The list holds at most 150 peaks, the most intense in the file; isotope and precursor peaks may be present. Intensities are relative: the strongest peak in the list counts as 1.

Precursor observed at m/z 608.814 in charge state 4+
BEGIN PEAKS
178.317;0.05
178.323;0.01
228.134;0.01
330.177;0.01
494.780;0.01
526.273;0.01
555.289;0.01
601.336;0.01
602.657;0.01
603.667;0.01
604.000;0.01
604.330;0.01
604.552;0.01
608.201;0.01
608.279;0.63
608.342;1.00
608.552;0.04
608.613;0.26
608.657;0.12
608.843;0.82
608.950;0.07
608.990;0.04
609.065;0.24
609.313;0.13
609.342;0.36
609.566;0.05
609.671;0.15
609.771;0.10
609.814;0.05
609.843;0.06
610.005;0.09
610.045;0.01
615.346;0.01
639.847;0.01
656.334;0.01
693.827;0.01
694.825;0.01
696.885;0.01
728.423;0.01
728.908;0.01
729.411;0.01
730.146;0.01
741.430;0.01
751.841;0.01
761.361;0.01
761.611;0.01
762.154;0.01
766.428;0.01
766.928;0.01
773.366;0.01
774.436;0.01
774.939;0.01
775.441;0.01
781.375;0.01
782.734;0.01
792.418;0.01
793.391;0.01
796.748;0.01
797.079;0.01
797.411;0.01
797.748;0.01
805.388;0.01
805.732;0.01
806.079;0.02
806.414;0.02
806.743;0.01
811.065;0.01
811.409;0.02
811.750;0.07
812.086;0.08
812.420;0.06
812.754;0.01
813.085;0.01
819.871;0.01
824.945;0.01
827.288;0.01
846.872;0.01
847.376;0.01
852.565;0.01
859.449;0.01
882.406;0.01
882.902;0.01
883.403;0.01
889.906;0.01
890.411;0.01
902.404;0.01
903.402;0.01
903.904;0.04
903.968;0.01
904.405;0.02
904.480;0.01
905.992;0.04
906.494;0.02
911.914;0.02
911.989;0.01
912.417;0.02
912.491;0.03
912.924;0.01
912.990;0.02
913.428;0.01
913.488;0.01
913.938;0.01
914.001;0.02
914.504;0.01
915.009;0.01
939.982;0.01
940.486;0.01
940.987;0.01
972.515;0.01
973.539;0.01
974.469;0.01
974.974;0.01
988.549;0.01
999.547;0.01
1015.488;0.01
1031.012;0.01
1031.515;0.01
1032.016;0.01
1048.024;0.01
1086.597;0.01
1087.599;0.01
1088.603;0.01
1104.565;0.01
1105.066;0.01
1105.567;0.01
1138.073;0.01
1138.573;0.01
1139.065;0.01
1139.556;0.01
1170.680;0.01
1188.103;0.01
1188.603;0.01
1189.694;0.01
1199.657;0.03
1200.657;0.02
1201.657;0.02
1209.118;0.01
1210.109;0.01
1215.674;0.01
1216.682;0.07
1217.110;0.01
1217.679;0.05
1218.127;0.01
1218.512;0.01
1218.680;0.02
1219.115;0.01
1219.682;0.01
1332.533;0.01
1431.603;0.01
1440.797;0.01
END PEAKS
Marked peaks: 555.289 -> c5, 604.552 -> p-17^4+, 656.334 -> c6, 766.428 -> z13^2+, 766.928 -> z13^2+ isotope, 774.436 -> y13^2+, 774.939 -> y13^2+ isotope, 775.441 -> y13^2+ 2nd isotope, 902.404 -> c8, 903.402 -> c8 isotope, 939.982 -> z16^2+, 940.486 -> z16^2+ isotope, 940.987 -> z16^2+ 2nd isotope, 1048.024 -> z18^2+, 1104.565 -> z19^2+, 1105.066 -> z19^2+ isotope, 1105.567 -> z19^2+ 2nd isotope, 1138.073 -> c20^2+, 1138.573 -> c20^2+ isotope
Peptide: AHLSETMDRVNEDHVPLLVTR (high, 90%)
Molecular formula: C103H170N32O34S
Calculated monoisotopic mass: 2431.2278 Da

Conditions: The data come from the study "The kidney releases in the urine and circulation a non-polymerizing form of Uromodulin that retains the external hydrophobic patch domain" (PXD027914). Conditions of this sample: organism: Homo sapiens; method: Orbitrap Fusion Lumos, trypsin digest, EThcD. Peptides were generated by digestion with trypsin. Frag. method: EThcD.